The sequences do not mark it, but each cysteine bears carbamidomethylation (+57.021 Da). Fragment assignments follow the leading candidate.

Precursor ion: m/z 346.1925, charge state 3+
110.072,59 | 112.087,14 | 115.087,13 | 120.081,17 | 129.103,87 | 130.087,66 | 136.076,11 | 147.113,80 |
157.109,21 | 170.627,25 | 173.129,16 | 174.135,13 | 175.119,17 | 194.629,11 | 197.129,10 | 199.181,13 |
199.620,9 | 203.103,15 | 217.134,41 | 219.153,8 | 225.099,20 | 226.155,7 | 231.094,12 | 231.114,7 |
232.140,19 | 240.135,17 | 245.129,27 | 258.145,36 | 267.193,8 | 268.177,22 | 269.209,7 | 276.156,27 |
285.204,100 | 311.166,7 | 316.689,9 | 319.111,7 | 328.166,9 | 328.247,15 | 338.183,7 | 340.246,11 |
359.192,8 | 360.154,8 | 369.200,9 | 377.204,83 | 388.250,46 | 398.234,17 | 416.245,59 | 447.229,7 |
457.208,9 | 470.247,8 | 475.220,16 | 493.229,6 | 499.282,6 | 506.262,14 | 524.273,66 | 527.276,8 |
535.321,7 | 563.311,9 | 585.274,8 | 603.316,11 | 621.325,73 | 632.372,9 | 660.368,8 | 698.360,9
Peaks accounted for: 285.204 b(2) | 129.103 y(1)-H2O | 377.204 y(3) | 147.113 y(1) | 621.325 y(5) | 524.273 y(4) | 130.087 y(1)-NH3 | 416.245 b(3) | 388.250 a(3) | 217.134 int. PF-CO | 258.145 y(2)-H2O | 276.156 y(2) | 245.129 int. PF | 268.177 b(2)-NH3 | 120.081 immonium F | 398.234 b(3)-H2O | 475.220 int. PFTE | 506.262 y(4)-H2O | 112.087 immonium R-NH3 | 603.316 y(5)-H2O | 632.372 a(5) | 199.620 b(3)-H2O++ | 267.193 b(2)-H2O | 359.192 y(3)-H2O | 660.368 b(5) | 311.166 y(5)++
Matches:
* RKMPFTEK [0.99]
Molecular formula: C46H77N13O12S; Matched intensity: 67%; Backbone bonds with an ion: 6 of 7; Residues the ladder does not order: R1-K2
Apparently also in the isolation window: HSILDTHGR [z=3] - 175.119 y(1) | 225.099 b(2) | 232.140 y(2) | 338.183 b(3) | 369.200 y(3) | 470.247 y(4) | 585.274 y(5) | 698.360 y(6)

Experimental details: This one is from Homo sapiens. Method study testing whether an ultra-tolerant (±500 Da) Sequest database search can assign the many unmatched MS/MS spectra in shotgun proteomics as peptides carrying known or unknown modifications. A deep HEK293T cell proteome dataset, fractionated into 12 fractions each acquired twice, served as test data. Sample details: strain: HEK293T; material: cells; method: Q Exactive, data-dependent MS/MS. Proteins were digested with trypsin. Fragmentation was done with HCD.